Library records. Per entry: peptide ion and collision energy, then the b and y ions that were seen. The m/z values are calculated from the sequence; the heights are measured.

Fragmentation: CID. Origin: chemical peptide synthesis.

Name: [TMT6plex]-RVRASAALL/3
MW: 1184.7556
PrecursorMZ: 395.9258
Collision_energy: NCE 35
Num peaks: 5
132.102 5 y1
245.186 2 y2
435.777 2 b6^2
471.296 59 b7^2
527.838 100 b8^2

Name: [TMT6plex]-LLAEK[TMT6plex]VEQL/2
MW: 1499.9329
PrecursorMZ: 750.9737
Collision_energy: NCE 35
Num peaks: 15
343.254 22 b1
456.338 18 b2
507.342 27 b5^2
527.375 11 b3
556.876 29 b6^2
621.397 100 b7^2
656.418 18 b4
685.426 74 b8^2
845.529 19 y5
974.572 13 y6
1013.676 5 b5
1045.609 28 y7
1112.744 6 b6
1158.693 28 y8
1241.787 4 b7

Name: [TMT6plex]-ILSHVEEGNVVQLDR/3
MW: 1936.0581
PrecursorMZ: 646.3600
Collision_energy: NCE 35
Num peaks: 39
290.146 6 y2
315.682 2 y5^2
340.718 75 b4^2
343.254 5 b1
390.252 32 b5^2
403.230 13 y3
422.238 4 y7^2
450.749 2 y8^2
454.774 78 b6^2
456.338 15 b2
515.270 5 y9^2
519.295 83 b7^2
531.289 30 y4
543.370 27 b3
547.806 36 b8^2
579.791 4 y10^2
604.827 100 b9^2
629.325 15 y11^2
630.357 85 y5
654.361 57 b10^2
680.429 47 b4
697.855 2 y12^2
703.896 25 b11^2
729.425 16 y6
741.371 2 y13^2
767.925 22 b12^2
779.498 16 b5
797.913 2 y14^2
824.467 11 b13^2
843.468 19 y7
881.980 12 b14^2
900.490 44 y8
908.540 4 b6
1029.532 28 y9
1037.583 2 b7
1094.604 1 b8
1158.575 34 y10
1257.643 5 y11
1307.716 1 b10

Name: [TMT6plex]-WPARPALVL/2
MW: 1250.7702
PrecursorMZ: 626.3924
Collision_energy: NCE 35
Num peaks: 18
231.170 3 y2
370.724 7 b4^2
415.292 2 y4
416.250 40 b1
454.769 6 b6^2
511.311 16 b7^2
512.344 13 y5
513.302 4 b2
560.845 33 b8^2
584.339 4 b3
668.445 1 y6
739.482 2 y7
740.440 7 b4
836.535 100 y8
837.493 50 b5
908.530 1 b6
1021.614 5 b7
1120.683 1 b8

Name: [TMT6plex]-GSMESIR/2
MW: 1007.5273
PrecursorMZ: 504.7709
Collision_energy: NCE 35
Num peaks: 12
175.119 29 y1
252.642 3 y4^2
287.192 4 b1
288.203 5 y2
361.679 2 y6^2
374.224 13 b2
375.235 80 y3
634.307 100 b4
635.318 28 y5
721.339 64 b5
722.350 30 y6
834.423 40 b6

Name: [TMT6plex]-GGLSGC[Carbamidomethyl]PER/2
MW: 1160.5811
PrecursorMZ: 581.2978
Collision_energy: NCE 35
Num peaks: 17
175.119 15 y1
287.192 8 b1
304.162 2 y2
344.213 6 b2
401.214 12 y3
438.206 1 y8^2
457.297 21 b3
544.329 26 b4
561.245 5 y4
601.351 13 b5
618.266 17 y5
705.298 20 y6
761.381 100 b6
818.383 7 y7
858.434 5 b7
875.404 13 y8
987.477 68 b8

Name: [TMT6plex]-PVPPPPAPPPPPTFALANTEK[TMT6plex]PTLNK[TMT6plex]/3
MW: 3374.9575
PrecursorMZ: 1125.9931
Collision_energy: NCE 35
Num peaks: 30
376.276 3 y1
426.291 12 b2
490.319 1 y2
523.344 3 b3
579.884 4 y6^2
603.403 1 y3
694.929 3 y8^2
787.469 3 y10^2
801.503 9 y5
885.540 13 b7
953.064 4 y13^2
982.592 3 b8
1149.167 14 y17^2
1158.761 5 y6
1197.693 5 y18^2
1246.220 32 y19^2
1281.738 4 y20^2
1287.804 12 y7
1330.265 3 y21^2
1370.803 1 b12
1378.791 21 y22^2
1387.288 1 b23^2
1388.851 3 y8
1427.318 22 y23^2
1443.830 3 b24^2
1475.844 100 y24^2
1500.852 4 b25^2
1502.894 3 y9
1525.378 3 y25^2
1573.931 4 y10

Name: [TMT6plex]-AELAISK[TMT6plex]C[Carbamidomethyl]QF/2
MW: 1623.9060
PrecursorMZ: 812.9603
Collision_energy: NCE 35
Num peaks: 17
301.207 15 b1
430.250 63 b2
454.175 2 y3
543.334 44 b3
586.376 23 b7^2
614.371 80 b4
666.391 21 b8^2
727.455 52 b5
730.421 100 b9^2
814.487 2 b6
898.465 80 y5
1011.549 44 y6
1082.587 44 y7
1171.745 6 b7
1195.671 28 y8
1324.713 15 y9
1331.776 1 b8

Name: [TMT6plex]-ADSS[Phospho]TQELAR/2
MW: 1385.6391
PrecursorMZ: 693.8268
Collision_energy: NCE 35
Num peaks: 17
246.156 8 y2
301.207 7 b1
359.240 29 y3
416.234 100 b2
488.283 20 y4
503.266 8 b3
616.341 18 y5
670.265 10 b4
717.389 59 y6
771.312 2 b5
884.387 2 y7
899.371 8 b6
971.419 37 y8
1028.413 21 b7
1086.446 5 y9
1141.498 9 b8
1212.535 15 b9

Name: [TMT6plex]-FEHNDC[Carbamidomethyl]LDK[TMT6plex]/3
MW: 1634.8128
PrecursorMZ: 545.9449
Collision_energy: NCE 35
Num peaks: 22
246.155 2 y2^2
322.174 16 b3^2
376.276 46 y1
377.239 10 b1
379.195 21 b4^2
382.712 4 y4^2
436.709 100 b5^2
440.226 2 y5^2
491.303 97 y2
497.247 6 y6^2
506.281 18 b2
516.724 36 b6^2
565.777 5 y7^2
573.266 20 b7^2
604.387 37 y3
630.779 35 b8^2
643.340 29 b3
757.383 4 b4
764.417 26 y4
872.410 6 b5
879.444 11 y5
993.487 2 y6

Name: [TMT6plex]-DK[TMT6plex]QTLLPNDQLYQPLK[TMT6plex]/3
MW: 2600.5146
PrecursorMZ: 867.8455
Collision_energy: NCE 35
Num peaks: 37
345.197 5 b1
376.276 16 y1
415.760 1 b3^2
466.284 10 b4^2
489.360 4 y2
522.826 24 b5^2
579.368 34 b6^2
586.413 89 y3
627.895 2 b7^2
684.916 8 b8^2
702.455 1 b2
714.471 21 y4
722.904 18 y10^2
742.430 74 b9^2
779.446 5 y11^2
806.459 60 b10^2
830.514 2 b3
835.988 2 y12^2
877.534 28 y5
931.561 4 b4
944.533 55 b12^2
990.619 10 y6
1008.562 100 b13^2
1044.645 14 b5
1057.088 1 b14^2
1113.630 7 b15^2
1118.677 14 y7
1129.170 4 y15^2
1157.729 54 b6
1233.704 2 y8
1347.747 1 y9
1368.825 1 b8
1444.800 16 y10
1483.852 3 b9
1557.884 1 y11
1724.995 1 b11
1888.058 1 b12

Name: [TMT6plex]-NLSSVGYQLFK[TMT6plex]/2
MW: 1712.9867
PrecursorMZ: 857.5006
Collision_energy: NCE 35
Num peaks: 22
344.213 35 b1
376.276 36 y1
457.297 27 b2
523.344 43 y2
544.329 30 b3
585.840 1 y8^2
631.361 46 b4
636.428 35 y3
685.898 5 y10^2
730.430 39 b5
764.487 26 y4
787.451 24 b6
927.550 20 y5
950.514 25 b7
984.572 100 y6
1078.573 35 b8
1083.640 33 y7
1170.672 34 y8
1191.657 30 b9
1257.704 45 y9
1338.725 24 b10
1370.788 25 y10

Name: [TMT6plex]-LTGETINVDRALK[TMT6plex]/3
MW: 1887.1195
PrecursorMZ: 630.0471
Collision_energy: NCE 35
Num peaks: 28
188.642 2 y1^2
343.254 22 b1
358.753 100 y4^2
376.276 41 y1
416.266 5 y5^2
444.302 9 b2
465.800 8 y6^2
489.360 28 y2
501.323 7 b3
522.822 7 y7^2
560.397 40 y3
579.364 4 y8^2
664.872 14 b10^2
694.409 5 y10^2
700.391 9 b11^2
716.498 8 y4
722.920 29 y11^2
731.414 24 b5
756.933 12 b12^2
773.444 55 y12^2
831.525 3 y5
844.498 23 b6
930.593 1 y6
958.541 15 b7
1044.636 3 y7
1057.609 5 b8
1157.720 1 y8
1172.636 37 b9

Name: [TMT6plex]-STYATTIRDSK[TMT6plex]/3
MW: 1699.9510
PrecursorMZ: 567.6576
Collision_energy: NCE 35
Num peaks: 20
289.671 4 y3^2
317.202 12 b1
367.722 12 y4^2
376.276 21 y1
418.250 29 b2
424.264 17 y5^2
463.308 100 y2
474.787 12 y6^2
525.311 12 y7^2
560.830 17 y8^2
578.335 71 y3
581.313 25 b3
619.833 92 b9^2
642.361 25 y9^2
652.350 42 b4
663.349 8 b10^2
692.885 33 y10^2
753.398 29 b5
854.446 33 b6
967.530 8 b7